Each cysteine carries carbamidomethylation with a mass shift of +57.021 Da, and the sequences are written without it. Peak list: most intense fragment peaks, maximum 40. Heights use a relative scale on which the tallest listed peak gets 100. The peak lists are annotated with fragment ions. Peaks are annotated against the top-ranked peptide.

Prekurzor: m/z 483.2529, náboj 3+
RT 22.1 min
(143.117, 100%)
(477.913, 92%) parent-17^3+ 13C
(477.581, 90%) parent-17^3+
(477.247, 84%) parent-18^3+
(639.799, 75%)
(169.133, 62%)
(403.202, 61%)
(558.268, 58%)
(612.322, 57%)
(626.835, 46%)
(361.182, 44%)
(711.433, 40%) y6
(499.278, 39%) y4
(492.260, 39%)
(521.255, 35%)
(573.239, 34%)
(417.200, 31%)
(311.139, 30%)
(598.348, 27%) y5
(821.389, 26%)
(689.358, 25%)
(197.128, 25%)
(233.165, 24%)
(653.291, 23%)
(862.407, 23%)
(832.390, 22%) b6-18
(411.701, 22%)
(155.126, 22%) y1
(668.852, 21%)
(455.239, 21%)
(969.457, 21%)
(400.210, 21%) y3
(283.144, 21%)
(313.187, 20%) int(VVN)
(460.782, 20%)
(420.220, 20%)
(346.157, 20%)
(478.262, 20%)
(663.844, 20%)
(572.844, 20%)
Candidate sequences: {"EWHHFLVVNMK[+8.0142]": "70%"}
Neutral mass: 1446.737 Da

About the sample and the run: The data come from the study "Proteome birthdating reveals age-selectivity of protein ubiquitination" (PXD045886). organism=Homo sapiens. The sample: treatment: vehicle (DMSO). Protease for the digest: trypsin. Measured on Orbitrap Fusion Lumos (HCD).